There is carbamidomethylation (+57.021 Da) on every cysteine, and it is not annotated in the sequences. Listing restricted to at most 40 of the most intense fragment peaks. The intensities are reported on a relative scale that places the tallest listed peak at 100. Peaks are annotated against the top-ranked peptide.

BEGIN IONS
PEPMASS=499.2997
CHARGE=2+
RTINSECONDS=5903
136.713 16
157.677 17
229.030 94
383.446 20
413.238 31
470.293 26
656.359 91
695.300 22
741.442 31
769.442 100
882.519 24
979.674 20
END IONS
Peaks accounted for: b4 (470.29) | b6 (656.36) | b7 (769.44) | b8 (882.52) | internal DILA (413.24)
Top hit: KDILADLIP [very strong, 99%]
Modified residues: none
Theoretical neutral mass: 996.5855 Da
Error: -0.7 ppm
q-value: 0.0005
Species: Homo sapiens
Precursor neutral mass: 996.585 Da
Order taken from the database: K1-L4, A5-D6

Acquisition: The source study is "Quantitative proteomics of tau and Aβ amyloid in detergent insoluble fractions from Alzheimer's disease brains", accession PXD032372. Sample source (organism): Homo sapiens. Sample conditions: material: frontal cortex; clinical group: Alzheimer's disease. Digestion was done with Lys-N. How were the spectra acquired? On Orbitrap Eclipse, using HCD.